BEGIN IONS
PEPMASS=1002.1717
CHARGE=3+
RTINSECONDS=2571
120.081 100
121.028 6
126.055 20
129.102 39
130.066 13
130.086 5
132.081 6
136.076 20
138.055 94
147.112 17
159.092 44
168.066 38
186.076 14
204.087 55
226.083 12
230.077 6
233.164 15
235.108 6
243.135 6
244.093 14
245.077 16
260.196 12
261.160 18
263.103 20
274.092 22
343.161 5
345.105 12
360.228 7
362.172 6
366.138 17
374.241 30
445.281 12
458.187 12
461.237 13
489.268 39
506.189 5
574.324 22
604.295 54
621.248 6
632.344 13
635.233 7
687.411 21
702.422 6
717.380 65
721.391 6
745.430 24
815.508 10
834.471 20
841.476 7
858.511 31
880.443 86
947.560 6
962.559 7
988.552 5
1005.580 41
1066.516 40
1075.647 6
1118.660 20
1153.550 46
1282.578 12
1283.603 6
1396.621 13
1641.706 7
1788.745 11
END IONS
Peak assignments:
ion	m/z
y1	147.112
y2	260.196
y3	374.241
y4	489.268
y5	604.295
y6	717.380
y7	880.443
y8	1066.516
y9	1153.550
y10	1282.578
y11	1396.621
b5	632.344
b6	745.430
b7	858.511
b8	1005.580
b9	1118.660
y1-H2O	129.102
y1-NH3	130.086
b7-NH3	841.476
b8-NH3	988.552
internal EN-H2O	226.083
internal DN	230.077
internal LF-CO	233.164
internal FD-CO	235.108
internal LE	243.135
internal EN	244.093
internal DE	245.077
internal LF	261.160
internal FD	263.103
internal DNI	343.161
internal DDN	345.105
internal FLV	360.228
internal VFD	362.172
internal FALL	445.281
internal LDDN	458.187
internal LEFA	461.237
internal FDEN	506.189
Imm-F	120.081
Imm-Y	136.076
Imm-W	159.092
ID: [Carbamyl]-KLEFALLFLVFDENESWYLDDNIK
Assignment confidence: 30%
Could also be: K[Carbamyl]LEFALLFLVFDENESWYLDDNIK - 25%

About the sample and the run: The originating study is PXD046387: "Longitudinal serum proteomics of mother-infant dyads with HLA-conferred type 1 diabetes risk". The biological material was derived from Homo sapiens. The sample: material: serum; clinical group: HLA-conferred type 1 diabetes risk. Cleavage enzyme: trypsin. MS2 spectra: HCD, acquired on Q Exactive HF.